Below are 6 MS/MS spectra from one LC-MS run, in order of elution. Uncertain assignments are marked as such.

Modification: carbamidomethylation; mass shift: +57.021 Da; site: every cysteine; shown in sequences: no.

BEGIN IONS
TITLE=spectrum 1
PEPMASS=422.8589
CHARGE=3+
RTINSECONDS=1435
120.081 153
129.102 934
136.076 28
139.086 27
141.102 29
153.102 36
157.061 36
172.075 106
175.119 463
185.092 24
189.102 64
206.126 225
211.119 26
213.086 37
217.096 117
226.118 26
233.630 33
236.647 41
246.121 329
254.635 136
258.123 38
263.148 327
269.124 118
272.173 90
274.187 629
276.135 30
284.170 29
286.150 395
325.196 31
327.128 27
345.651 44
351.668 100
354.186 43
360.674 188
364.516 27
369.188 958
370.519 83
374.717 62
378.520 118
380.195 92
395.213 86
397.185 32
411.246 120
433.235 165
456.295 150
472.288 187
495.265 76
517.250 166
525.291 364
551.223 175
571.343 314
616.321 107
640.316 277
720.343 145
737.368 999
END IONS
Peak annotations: 175.119 = y1 +R, 274.187 = y2 +V, 411.246 = y3 +H, 206.126 = y3^2+, 525.291 = y4 +N, 263.148 = y4^2+, 640.316 = y5 +D, 737.368 = y6 +P, 369.188 = y6^2+, 433.235 = y7^2+ +K, 254.635 = y4-17^2+, 720.343 = y6-17, 360.674 = y6-17^2+, 157.061 = b2-98, 185.092 = int(PD-28), 213.086 = int(PD), 327.128 = int(PDN), 120.081 = imm F
Candidate: SS[Phospho]FKPDNHVR
Confidence in the match: tentative, 50%
Competing matches: S[Phospho]SFKPDNHVR, tentative, 50%
The doubt is over which residue is modified.

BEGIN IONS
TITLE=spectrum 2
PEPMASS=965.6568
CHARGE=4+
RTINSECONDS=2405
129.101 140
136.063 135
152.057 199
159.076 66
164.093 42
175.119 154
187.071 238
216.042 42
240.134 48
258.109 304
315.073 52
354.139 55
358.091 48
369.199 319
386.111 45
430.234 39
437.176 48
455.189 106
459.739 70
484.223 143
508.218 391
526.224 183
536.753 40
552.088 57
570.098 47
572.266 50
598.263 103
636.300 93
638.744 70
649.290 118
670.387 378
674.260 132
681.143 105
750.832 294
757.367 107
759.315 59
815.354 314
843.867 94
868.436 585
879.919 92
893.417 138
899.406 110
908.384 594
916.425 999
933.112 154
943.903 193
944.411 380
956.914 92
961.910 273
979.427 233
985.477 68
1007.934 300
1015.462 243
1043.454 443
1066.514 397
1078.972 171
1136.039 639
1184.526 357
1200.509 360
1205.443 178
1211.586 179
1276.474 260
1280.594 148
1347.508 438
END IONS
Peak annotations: 175.119 = y1 +R, 369.199 = y3 +GH, 484.223 = y4 +N[Deamidated], 598.263 = y5 +N, 1205.443 = y9, 1276.474 = y10 +A, 638.744 = y10^2+, 1347.508 = y11 +A, 674.260 = y11^2+, 759.315 = y13^2+ +GI, 187.071 = b2 +DA, 258.109 = b3 +A, 1015.462 = b11, 536.753 = b12^2+ +G, 572.266 = b13^2+ +A, 636.300 = b14^2+ +Q, 750.832 = b17^2+ +GGD, 815.354 = b18^2+ +E, 843.867 = b19^2+ +G, 908.384 = b20^2+ +E, 943.903 = b21^2+ +A, 979.427 = b22^2+ +A, 1007.934 = b23^2+ +G, 1043.454 = b24^2+ +A, 1078.972 = b25^2+ +A, 1200.509 = b28^2+ +ADG, 944.411 = y8-18, 159.076 = a2, 315.073 = int(AY[Phospho]), 386.111 = int(AAY[Phospho]), 216.042 = imm Y(ph)
Candidate: DAALGGGHHQAGAQGGDEGEAAGAAADGIAAY[Phospho]SNYNN[Deamidated]GHR
Confidence in the match: good, 90%
Competing matches: none in contention
Chemical formula: C154H228N53O63P
Stretches of unproven order: D1-A2, L4-A11, G15-D17, A26-D27, Y32-Y35, G38-H39

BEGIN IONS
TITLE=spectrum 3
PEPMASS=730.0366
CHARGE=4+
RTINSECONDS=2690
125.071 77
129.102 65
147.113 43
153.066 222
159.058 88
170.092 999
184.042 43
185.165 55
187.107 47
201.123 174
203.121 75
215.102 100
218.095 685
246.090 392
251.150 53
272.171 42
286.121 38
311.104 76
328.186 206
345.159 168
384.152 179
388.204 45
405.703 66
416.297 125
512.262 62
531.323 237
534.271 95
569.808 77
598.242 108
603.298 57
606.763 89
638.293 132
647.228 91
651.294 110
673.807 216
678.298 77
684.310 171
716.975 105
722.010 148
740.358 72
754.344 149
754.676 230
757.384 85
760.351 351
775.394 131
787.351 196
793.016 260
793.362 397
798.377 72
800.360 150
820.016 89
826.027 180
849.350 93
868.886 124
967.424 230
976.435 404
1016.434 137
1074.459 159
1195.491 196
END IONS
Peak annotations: 147.113 = y1 +K, 416.297 = y3 +RL, 531.323 = y4 +D, 775.394 = y6 +ED, 388.204 = y6^2+, 246.090 = b2 +NM, 345.159 = b3 +V, 129.102 = y1-18, 757.384 = y6-18, 1074.459 = y9-98, 218.095 = a2, 328.186 = int(VDL)
Candidate: NMVDLVNTHHLHS[Phospho]S[Phospho]S[Phospho]DDEDDRLK
Confidence in the match: tentative, 40%
Competing matches: NMVDLVNT[Phospho]HHLHS[Phospho]SS[Phospho]DDEDDRLK, speculative, 15%; NMVDLVNT[Phospho]HHLHSS[Phospho]S[Phospho]DDEDDRLK, speculative, 15%; NMVDLVNT[Phospho]HHLHS[Phospho]S[Phospho]SDDEDDRLK, speculative, 15%; anything else, speculative, 15%
The doubt is over which residue is modified.

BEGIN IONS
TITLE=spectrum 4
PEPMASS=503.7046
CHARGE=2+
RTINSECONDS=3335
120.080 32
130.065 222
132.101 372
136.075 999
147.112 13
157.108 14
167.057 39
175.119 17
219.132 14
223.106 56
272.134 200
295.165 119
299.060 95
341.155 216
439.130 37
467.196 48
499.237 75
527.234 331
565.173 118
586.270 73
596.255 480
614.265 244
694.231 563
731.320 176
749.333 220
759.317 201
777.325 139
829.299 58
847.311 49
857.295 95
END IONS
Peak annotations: 132.101 = y1 +I, 295.165 = y2 +Y, 272.134 = b2 +RD, 439.130 = b3 +S[Phospho], 341.155 = b3-98, 527.234 = b4-98, 614.265 = b5-98, 694.231 = b5-18, 777.325 = b6-98, 857.295 = b6-18, 136.075 = imm Y
Candidate: RDS[Phospho]WSYI
Confidence in the match: firm, 99%
Competing matches: none in contention
Chemical formula: C42H60N11O16P
Stretches of unproven order: R1-D2, W4-S5

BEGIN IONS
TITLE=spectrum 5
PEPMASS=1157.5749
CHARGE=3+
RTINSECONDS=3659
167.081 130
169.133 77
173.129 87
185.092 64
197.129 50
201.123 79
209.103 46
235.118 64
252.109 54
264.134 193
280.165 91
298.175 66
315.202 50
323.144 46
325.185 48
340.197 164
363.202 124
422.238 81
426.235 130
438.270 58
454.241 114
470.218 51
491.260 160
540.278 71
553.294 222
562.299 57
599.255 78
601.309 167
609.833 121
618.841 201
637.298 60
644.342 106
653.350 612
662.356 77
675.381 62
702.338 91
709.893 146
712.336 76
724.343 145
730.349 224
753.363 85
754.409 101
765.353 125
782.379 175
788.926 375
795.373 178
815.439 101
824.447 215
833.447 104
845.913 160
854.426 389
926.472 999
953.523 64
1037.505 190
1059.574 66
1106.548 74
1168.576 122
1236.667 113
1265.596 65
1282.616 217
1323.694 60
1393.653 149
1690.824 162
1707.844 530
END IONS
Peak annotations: 340.197 = y3 +HAI, 454.241 = y4 +N, 601.309 = y5 +F, 730.349 = y6 +E, 926.472 = y8 +PV, 1168.576 = y10 +NQ, 1282.616 = y11 +N, 1707.844 = y15, 854.426 = y15^2+, 712.336 = y6-18, 1037.505 = y9-17, 1265.596 = y11-17, 1393.653 = y12-17, 1690.824 = y15-17, 845.913 = y15-17^2+, 167.081 = b2-98, 264.134 = b3-98, 363.202 = b4-98, 491.260 = b5-98, 562.299 = b11-98^2+, 1236.667 = b12-98, 618.841 = b12-98^2+, 1323.694 = b13-98, 662.356 = b13-98^2+, 702.338 = b13-18^2+, 833.447 = b17-98^2+, 169.133 = int(PV-28), 173.129 = int(VT-28), 185.092 = int(PS), 197.129 = int(PV), 201.123 = int(VT), 209.103 = int(HA), 235.118 = int(PH), 252.109 = int(NH), 280.165 = int(TPV-18), 298.175 = int(TPV), 323.144 = int(NHA), 325.185 = int(PVQ), 422.238 = int(PPVQ), 426.235 = int(PSLQ), 470.218 = int(FNHA), 540.278 = int(PSLQN), 724.343 = int(PVEFNH)
Candidate: S[Phospho]PPVQPHTPVTISLGTAPSLQNNQPVEFNHAI
Confidence in the match: fair, 75%
Competing matches: SPPVQPHT[Phospho]PVTISLGTAPSLQNNQPVEFNHAI, speculative, 10%
The doubt is over which residue is modified.

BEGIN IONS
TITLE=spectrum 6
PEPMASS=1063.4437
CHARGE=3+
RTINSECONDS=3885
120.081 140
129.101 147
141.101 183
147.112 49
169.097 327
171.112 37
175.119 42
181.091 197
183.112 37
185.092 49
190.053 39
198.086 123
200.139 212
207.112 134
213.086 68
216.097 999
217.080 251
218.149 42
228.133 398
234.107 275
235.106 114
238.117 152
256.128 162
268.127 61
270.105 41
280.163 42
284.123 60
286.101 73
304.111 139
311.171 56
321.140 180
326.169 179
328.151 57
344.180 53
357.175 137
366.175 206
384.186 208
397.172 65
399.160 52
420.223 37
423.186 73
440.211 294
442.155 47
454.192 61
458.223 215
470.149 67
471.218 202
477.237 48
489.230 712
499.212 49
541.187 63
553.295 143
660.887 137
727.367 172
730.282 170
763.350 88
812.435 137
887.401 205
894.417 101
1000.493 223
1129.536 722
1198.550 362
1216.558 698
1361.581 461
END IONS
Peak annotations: 234.107 = y2 +QS, 321.140 = y3 +S, 489.230 = y5 +PA, 235.106 = b2 +SF, 477.237 = b4 +LE, 727.367 = b6 +LH, 887.401 = b7 +C, 1000.493 = b8 +L, 1129.536 = b9 +E, 1216.558 = b10 +S, 216.097 = y2-18, 217.080 = y2-17, 304.111 = y3-17, 471.218 = y5-18, 1198.550 = b10-18, 763.350 = b13-98^2+, 207.112 = a2, 141.101 = int(PA-28), 169.097 = int(PA), 185.092 = int(SP), 213.086 = int(DP), 238.117 = int(PAS-18), 256.128 = int(PAS), 270.105 = int(GDP), 284.123 = int(DPA), 384.186 = int(PASQ), 458.223 = int(ELSQ), 120.081 = imm F
Candidate: SFLELHCLESPT[Phospho]ELSQSSDSEAGDPASQS
Confidence in the match: speculative, 30%
Competing matches: SFLELHCLESPTELS[Phospho]QSSDSEAGDPASQS, speculative, 20%; SFLELHCLESPTELSQSSDS[Phospho]EAGDPASQS, speculative, 10%; SFLELHCLESPTELSQS[Phospho]SDSEAGDPASQS, speculative, 10%; anything else, speculative, 30%
The doubt is over which residue is modified.

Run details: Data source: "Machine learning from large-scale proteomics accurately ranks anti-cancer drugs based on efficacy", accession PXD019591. The specimen is from Homo sapiens. The sample: material: cancer cell line. Protease: trypsin. Instrument used: Q Exactive Plus.